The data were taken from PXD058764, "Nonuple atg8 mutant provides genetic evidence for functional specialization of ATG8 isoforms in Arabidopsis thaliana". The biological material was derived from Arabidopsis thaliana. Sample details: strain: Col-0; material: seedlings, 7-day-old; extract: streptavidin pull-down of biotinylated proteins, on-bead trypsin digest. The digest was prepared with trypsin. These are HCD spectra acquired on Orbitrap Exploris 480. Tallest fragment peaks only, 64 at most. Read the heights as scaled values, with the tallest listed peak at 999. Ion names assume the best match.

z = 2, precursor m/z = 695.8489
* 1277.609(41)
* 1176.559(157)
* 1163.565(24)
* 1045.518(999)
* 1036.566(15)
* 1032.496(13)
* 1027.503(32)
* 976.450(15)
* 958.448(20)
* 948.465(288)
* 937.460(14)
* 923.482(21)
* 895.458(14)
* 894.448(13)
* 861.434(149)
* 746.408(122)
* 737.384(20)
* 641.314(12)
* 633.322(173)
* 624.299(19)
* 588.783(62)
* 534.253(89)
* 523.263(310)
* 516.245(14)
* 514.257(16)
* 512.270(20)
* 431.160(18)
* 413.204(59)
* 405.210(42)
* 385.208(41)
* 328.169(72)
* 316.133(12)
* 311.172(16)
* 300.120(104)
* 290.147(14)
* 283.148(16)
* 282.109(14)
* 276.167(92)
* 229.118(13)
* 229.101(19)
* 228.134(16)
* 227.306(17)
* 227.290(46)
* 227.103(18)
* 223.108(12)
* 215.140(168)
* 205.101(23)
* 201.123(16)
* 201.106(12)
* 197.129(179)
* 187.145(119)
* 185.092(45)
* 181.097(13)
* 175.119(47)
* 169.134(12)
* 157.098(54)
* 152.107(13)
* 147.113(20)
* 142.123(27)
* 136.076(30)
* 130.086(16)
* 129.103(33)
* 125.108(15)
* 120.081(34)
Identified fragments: {"y1 +R": 175.119, "y2 +T": 276.167, "y3 +E": 405.210, "y4 +E": 534.253, "y5 +V": 633.322, "y6 +I": 746.408, "y7 +D": 861.434, "y8 +S": 948.465, "y9 +P": 1045.518, "y9²⁺": 523.263, "y10 +M": 1176.559, "y10²⁺": 588.783, "y11 +T": 1277.609, "b2 +LT": 215.140, "y4-H2O": 516.245, "y9-H2O": 1027.503, "y9-H2O²⁺": 514.257, "b2-H2O": 197.129, "b3-H2O": 328.169, "a2": 187.145, "internal PS-CO": 157.098, "internal PS": 185.092, "internal MP-CO": 201.106, "internal DI-CO": 201.123, "internal MP": 229.101, "internal DI": 229.118, "internal PSD-H2O": 282.109, "internal PSD": 300.120, "internal MPS": 316.133, "internal PSDI": 413.204, "internal MPSD": 431.160, "internal PSDIV": 512.270, "internal PSDIVE": 641.314}
Peptide call: LTMPSDIVEETR (prob. 99%)
Modifications: none | Monoisotopic mass: 1389.6810 Da | Backbone bonds with an ion: 11 of 11 | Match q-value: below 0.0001 | Observed mass: 1389.683 Da | Residues whose order the peaks leave open: none